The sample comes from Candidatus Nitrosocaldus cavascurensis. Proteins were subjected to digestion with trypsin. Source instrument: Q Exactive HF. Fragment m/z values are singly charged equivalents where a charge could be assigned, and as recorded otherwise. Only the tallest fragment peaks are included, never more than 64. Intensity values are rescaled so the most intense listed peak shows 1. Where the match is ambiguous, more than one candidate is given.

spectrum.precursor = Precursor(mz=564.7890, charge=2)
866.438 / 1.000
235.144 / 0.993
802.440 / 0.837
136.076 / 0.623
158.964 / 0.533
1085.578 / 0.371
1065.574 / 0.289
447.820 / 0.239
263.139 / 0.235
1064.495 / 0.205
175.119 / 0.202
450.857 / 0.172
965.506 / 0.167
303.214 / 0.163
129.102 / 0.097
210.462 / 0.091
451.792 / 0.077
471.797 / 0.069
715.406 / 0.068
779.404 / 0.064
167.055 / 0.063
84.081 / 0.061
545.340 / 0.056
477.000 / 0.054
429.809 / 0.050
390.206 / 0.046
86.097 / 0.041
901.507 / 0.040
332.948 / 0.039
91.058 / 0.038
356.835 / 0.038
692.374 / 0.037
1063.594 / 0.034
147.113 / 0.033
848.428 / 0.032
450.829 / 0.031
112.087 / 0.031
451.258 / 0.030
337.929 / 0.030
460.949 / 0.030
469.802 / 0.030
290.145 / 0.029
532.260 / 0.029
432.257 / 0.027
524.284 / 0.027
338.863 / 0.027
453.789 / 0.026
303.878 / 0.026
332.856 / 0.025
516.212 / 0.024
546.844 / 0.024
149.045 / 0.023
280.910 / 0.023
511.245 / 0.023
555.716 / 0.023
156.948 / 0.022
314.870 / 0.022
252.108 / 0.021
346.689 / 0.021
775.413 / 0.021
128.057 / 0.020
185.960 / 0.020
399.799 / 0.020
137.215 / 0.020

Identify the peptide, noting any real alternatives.
- YVSSM(ox)LEKR: firm

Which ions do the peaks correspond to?
84.081 = immonium K-17, 86.097 = immonium L/I, 112.087 = immonium R-17, 136.076 = immonium Y, 175.119 = y1, 235.144 = a2, 263.139 = b2, 303.214 = y2, 346.689 = y5^2, 390.206 = y6^2, 432.257 = y3, 545.340 = y4, 692.374 = y5, 715.406 = y6-64, 779.404 = y6, 802.440 = y7-64, 848.428 = y7-18, 866.438 = y7, 901.507 = y8-64, 965.506 = y8